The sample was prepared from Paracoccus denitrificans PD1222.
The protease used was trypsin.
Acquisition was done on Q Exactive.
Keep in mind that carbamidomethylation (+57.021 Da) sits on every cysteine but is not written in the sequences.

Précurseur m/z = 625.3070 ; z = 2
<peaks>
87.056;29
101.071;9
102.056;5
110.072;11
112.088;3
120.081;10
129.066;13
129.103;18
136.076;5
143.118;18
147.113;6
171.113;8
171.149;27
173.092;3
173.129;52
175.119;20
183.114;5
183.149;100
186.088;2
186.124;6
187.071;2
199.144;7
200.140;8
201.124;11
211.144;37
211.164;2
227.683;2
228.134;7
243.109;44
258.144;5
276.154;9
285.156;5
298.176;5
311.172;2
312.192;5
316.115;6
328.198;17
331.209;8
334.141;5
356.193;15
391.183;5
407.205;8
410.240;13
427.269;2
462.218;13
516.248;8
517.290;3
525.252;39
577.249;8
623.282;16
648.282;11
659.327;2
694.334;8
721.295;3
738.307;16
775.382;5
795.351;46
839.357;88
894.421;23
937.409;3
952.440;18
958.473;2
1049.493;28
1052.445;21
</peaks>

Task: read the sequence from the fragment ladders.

Precursor at m/z 625.3070 and 2+, hence neutral mass 1248.599 Da.

y ions, from the C-terminus, starting at water plus a proton (19.018):
y1 147.113: +128.095 = K
y2 276.154: +129.041 = E
y3 391.183: +115.029 = D
y4 462.218: +71.035 = A
y5 577.249: +115.031 = D
y6 648.282: +71.033 = A
y7 795.351: +147.069 = F
y8 894.421: +99.070 = V
How far from the last y ion to MH+? 355.19 = a stretch of undetermined residues

b ladder, read from the N-terminal end, beginning with a proton (1.007):
b? 129.066: +128.059 = a gap consistent with Q, or A + G
b? 243.109: +114.043 = N
b? 356.193: +113.084 = L/I

Result: <128.059>NLVFADADEK, incomplete where a mass is shown. Any L could be I.

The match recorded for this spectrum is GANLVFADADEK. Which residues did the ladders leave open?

128.059: GA, 128.059 by calculation
Peptide mass: 1248.599 Da (calculated).

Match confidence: almost certain, 99%
Fragment annotation: imm. N at 87.056 | a2 at 101.071 | imm. E at 102.056 | imm. F at 120.081 | b2 at 129.066 | y1-H2O at 129.103 | y1 at 147.113 | b3 at 243.109 | y2-H2O at 258.144 | y2 at 276.154 | ADE internal at 316.115 | a4 at 328.198 | FAD internal at 334.141 | b4 at 356.193 | y3 at 391.183 | y4 at 462.218 | y5 at 577.249 | y6 at 648.282 | y7 at 795.351 | y8 at 894.421
Likely co-fragmented peptide: SLPITDTDMTR/2 at m/z 625.31, with y1 at 175.119 | b2 at 201.124 | b3 at 298.176 | y3 at 407.205 | y5 at 623.282 | y6 at 738.307 | y7 at 839.357 | y8 at 952.440 | y9 at 1049.493